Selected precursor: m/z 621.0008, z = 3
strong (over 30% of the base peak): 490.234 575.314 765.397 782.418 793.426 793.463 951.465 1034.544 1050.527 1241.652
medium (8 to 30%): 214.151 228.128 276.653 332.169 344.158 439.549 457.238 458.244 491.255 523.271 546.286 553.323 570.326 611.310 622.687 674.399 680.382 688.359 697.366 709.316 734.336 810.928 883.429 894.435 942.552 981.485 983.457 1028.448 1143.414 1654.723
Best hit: QLINTQLVGEFKPMDK (prob. 90%)
Calculated monoisotopic mass: 1859.9815 Da
Mass error: -0.5 ppm
Intensity explained: 42%
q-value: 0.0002
Explained peaks: a2+ at 214.151, NTQ internal at 344.158, INTQ internal at 457.238, y4+ at 490.234, b5+ at 570.326, b6-H2O+ at 680.382, y12-NH3++ at 688.359, y6+ at 765.397, b7-H2O+ at 793.463, y7+ at 894.435, y8+ at 951.465, y9+ at 1050.527

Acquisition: The sample analysed here came from Caulobacter vibrioides NA1000. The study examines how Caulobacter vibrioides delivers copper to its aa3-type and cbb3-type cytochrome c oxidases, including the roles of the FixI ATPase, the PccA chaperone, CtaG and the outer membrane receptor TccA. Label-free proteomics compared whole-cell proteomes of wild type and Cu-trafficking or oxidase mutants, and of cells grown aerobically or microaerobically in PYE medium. The peptides result from digestion with trypsin. Instrument for these spectra: timsTOF Pro.